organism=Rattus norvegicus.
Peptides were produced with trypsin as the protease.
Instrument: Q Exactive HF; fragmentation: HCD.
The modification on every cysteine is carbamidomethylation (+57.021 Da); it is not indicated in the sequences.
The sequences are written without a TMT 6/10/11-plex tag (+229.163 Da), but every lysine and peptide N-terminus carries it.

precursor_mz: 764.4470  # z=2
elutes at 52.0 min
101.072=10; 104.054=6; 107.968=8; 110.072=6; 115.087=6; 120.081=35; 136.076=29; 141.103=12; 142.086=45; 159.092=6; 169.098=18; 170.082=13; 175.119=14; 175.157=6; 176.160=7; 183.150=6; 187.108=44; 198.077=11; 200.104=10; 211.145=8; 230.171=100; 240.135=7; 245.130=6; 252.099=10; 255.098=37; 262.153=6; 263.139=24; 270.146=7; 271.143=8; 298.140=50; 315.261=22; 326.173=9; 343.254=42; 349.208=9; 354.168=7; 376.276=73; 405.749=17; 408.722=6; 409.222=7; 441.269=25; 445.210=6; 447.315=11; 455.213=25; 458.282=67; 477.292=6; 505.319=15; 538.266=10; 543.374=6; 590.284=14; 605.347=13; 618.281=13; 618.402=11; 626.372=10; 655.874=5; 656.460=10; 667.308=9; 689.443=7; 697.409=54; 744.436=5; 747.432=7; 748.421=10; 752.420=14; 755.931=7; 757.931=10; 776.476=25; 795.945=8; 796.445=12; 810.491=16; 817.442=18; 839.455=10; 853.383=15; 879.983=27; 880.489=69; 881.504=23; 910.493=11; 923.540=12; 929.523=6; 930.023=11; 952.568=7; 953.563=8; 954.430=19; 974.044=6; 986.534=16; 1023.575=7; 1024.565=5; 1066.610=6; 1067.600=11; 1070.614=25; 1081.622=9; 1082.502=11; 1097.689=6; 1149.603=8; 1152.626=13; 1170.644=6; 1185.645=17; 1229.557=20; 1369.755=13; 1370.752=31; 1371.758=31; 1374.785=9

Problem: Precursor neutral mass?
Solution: That works out to 1526.879 Da: (m/z − 1.00728) × 2.

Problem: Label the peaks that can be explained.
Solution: 376.276 (y_1 +K), 505.319 (y_2 +E), 618.402 (y_3 +L), 689.443 (y_4 +A), 776.476 (y_5 +S), 923.540 (y_6 +F), 1070.614 (y_7 +F), 1185.645 (y_8 +D), 343.254 (b_1 +I), 458.282 (b_2 +D), 605.347 (b_3 +F), 752.420 (b_4 +F), 839.455 (b_5 +S), 910.493 (b_6 +A), 1023.575 (b_7 +L), 1152.626 (b_8 +E), 315.261 (a_1), 755.931 (p-NH3^2), 120.081 (immonium F), 230.171 (whole tag)

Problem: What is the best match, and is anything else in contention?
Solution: IDFFSALEK - 99%

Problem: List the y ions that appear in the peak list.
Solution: y1, y2, y3, y4, y5, y6, y7 and y8.

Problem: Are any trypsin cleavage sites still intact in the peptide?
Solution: There are none.